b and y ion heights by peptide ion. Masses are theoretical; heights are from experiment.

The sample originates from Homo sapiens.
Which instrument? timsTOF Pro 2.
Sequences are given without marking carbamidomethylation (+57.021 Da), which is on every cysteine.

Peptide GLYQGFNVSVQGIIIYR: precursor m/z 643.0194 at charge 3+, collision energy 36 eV
282.679 37 y4^2
334.176 14 b3
338.182 35 y2
451.266 41 y3
462.235 18 b4
519.256 36 b5
564.350 100 y4
666.325 21 b6
677.434 34 y5
734.456 49 y6
780.367 20 b7
862.515 60 y7
879.436 50 b8
961.583 19 y8
966.468 32 b9
1048.615 30 y9
1147.683 25 y10
1250.616 21 b12
1261.726 21 y11

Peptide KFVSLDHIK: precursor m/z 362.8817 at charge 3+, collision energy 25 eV
397.256 68 y3
512.283 74 y4
625.367 63 y5
690.382 29 b6
712.399 100 y6
811.467 37 y7

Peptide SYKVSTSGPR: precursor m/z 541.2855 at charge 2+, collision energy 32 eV
251.103 36 b2
379.198 27 b3
416.225 3 y4
517.273 20 y5
604.305 34 y6
703.373 67 y7
831.468 100 y8

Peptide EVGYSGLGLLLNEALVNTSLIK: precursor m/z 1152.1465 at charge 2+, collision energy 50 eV
536.235 66 b5
675.404 82 y6
706.341 86 b7
774.472 100 y7
958.593 10 y9
1201.679 42 y11

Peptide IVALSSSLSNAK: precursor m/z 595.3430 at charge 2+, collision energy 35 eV
213.160 44 b2
284.197 44 b3
332.193 51 y3
419.225 54 y4
532.309 34 y5
619.341 50 y6
658.377 25 b7
706.373 49 y7
793.405 75 y8
906.489 79 y9
977.526 100 y10
1076.595 17 y11